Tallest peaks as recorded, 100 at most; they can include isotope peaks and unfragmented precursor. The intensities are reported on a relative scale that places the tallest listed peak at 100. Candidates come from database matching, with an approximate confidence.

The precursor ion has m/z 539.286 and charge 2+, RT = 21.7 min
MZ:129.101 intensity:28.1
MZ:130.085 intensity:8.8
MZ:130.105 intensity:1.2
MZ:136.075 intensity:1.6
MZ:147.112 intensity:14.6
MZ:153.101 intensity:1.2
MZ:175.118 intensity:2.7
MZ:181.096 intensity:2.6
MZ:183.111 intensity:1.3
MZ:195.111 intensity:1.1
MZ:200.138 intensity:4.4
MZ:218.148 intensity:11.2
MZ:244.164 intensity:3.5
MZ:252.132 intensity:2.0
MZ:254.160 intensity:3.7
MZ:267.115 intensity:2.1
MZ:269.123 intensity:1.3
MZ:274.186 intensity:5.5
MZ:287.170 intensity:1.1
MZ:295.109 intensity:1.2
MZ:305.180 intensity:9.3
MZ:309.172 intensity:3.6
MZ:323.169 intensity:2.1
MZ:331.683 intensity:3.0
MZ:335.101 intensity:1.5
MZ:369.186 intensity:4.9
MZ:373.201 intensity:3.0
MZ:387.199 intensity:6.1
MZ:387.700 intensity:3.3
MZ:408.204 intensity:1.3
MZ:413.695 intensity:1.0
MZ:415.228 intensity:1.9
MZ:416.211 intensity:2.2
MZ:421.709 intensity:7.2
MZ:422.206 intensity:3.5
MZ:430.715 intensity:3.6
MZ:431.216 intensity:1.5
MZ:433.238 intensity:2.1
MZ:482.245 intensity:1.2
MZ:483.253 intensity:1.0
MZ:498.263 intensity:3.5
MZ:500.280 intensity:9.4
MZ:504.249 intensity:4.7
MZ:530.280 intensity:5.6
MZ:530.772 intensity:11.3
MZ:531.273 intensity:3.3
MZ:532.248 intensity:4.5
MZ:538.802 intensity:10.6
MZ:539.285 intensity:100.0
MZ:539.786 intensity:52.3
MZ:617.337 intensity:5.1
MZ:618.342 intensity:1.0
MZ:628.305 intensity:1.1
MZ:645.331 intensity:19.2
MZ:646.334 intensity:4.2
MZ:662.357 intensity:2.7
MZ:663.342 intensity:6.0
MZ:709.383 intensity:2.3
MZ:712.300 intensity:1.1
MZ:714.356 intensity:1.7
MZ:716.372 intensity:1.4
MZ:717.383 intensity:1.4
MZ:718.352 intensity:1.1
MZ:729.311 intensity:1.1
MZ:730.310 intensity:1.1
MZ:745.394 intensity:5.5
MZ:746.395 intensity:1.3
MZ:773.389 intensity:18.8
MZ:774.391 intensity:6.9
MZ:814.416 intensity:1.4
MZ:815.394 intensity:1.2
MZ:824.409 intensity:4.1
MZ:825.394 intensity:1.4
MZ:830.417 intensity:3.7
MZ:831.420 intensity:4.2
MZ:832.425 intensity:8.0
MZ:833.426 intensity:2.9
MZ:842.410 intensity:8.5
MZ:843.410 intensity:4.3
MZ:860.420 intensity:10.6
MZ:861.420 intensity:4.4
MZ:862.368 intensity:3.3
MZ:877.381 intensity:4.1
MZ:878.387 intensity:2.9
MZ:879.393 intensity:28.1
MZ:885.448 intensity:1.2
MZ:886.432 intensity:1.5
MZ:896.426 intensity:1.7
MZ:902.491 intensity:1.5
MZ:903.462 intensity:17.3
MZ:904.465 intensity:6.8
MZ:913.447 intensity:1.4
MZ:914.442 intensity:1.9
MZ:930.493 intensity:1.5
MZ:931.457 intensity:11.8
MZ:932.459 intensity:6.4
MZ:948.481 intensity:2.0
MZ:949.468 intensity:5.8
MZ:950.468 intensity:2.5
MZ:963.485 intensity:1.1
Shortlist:
1. PRDYLQSAK - very strong
Matched intensity: 74%; Cleavages seen: 7 of 8; Measured neutral mass: 1076.557 Da; Specificity: one end was not made by the enzyme
Identified fragments:
539.285,p++
539.786,p++ M+1
129.101,y1-H2O
645.331,b5
773.389,b6
903.462,a8
147.112,y1
931.457,b8
530.772,p-NH3++
218.148,y2
860.420,b7
305.180,y3
130.085,y1-NH3
842.410,b7-H2O
832.425,a7
421.709,b7-H2O++
774.391,b6 M+1
904.465,a8 M+1
932.459,b8 M+1
387.199,b6++
530.280,p-H2O++
745.394,a6
617.337,a5
369.186,b3
532.248,b4
200.138,y2-H2O
861.420,b7 M+1
843.410,b7-H2O M+1
646.334,b5 M+1
824.409,y7
254.160,b2
430.715,b7++
531.273,p-NH3++ M+1
387.700,b6++ M+1
833.426,a7 M+1
709.383,y6
416.211,y4-NH3
433.238,y4
323.169,b5++
415.228,y4-H2O
136.075,imm. Y
431.216,b7++ M+1
913.447,b8-H2O
746.395,a6 M+1
130.105,y1-H2O M+1
482.245,y8-NH3++
287.170,y3-H2O
963.485,y8-NH3
628.305,b5-NH3
618.342,a5 M+1

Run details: Proteins were cut into peptides with trypsin. Peptides were fragmented with HCD and the spectra were recorded on Orbitrap Fusion Lumos.